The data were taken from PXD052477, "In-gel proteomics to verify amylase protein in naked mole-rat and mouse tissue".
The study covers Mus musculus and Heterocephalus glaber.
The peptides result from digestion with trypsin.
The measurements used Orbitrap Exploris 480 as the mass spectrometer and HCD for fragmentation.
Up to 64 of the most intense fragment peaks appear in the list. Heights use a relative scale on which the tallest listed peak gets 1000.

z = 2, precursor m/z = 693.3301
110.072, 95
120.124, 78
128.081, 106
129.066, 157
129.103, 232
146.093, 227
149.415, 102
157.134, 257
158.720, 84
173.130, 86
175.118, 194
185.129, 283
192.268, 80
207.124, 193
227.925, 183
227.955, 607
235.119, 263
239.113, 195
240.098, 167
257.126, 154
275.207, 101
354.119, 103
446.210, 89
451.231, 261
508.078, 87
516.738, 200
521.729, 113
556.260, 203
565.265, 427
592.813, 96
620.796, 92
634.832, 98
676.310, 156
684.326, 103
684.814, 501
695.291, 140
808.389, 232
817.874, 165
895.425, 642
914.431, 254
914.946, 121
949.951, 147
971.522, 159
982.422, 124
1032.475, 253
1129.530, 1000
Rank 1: QQPHSLEDFQ(deam)R, near certain
Modifications: deamidation on Q10
Chemical formula: C59H88N18O21
Theoretical neutral mass: 1384.6371 Da
Mass error: +6.1 ppm
Share of listed intensity explained: 54%
Cleavages seen: 7 of 10
Protein's organism: Heterocephalus glaber
Residues whose order the peaks leave open: E7-D8, F9-Q10
Ion assignments:
m/z 1129.530: y9+
m/z 895.425: y7+
m/z 684.814: p-NH3++
m/z 565.265: y9++
m/z 235.119: int(PH)
m/z 451.231: y3+
m/z 1032.475: y8+
m/z 808.389: y6+
m/z 556.260: y9-H2O++
m/z 516.738: y8++
m/z 239.113: b2-H2O+
m/z 175.118: y1+
m/z 207.124: int(PH-CO)
m/z 240.098: b2-NH3+
m/z 257.126: b2+
m/z 695.291: y5+
m/z 684.326: p-H2O++
m/z 110.072: Imm-H